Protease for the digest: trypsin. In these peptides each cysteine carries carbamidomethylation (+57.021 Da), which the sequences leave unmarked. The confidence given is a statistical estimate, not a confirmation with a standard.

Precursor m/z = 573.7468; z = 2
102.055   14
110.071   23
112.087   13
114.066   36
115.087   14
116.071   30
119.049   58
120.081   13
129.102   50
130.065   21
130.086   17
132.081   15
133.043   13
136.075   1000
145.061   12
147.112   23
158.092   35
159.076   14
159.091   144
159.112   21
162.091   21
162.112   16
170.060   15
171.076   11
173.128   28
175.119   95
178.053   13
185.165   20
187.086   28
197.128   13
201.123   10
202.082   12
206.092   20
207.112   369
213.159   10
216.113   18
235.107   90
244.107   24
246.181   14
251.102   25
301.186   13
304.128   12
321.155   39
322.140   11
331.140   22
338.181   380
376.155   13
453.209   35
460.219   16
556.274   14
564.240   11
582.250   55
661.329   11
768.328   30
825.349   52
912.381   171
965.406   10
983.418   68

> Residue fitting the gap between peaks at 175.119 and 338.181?
It works out to 163.062, which fits tyrosine (Y) (residue mass 163.063).

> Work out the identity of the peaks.
| m/z | ion |
|---|---|
| 136.075 | imm(Y) |
| 338.181 | y2 |
| 207.112 | a2 |
| 912.381 | y7 |
| 159.091 | imm(W) |
| 175.119 | y1 |
| 235.107 | b2 |
| 983.418 | y8 |
| 582.250 | y4 |
| 825.349 | y6 |
| 321.155 | y2-NH3 |
| 453.209 | y3 |
| 158.092 | y1-NH3 |
| 768.328 | y5 |
| 244.107 | internal GW |
| 331.140 | internal SGW |
| 216.113 | internal GW-CO |
| 159.076 | internal AS |
| 102.055 | imm(E) |
| 112.087 | imm(R-NH3) |
| 376.155 | y5-NH3^2 |
| 145.061 | internal SG |
| 304.128 | b3-H2O |
| 564.240 | y4-H2O |
| 322.140 | b3 |
| 965.406 | y8-H2O |

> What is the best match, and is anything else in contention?
* YASGWEDYR (confidence 99%)

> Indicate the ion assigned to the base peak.
The ion observed at m/z 136.075 is imm(Y). It represents the immonium ion of tyrosine.

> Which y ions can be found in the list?
y1, y2, y3, y4, y5, y6, y7 and y8.

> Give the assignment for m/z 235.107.
That peak, m/z 235.107, is b2: the first 2 residues (YA), charge 1+.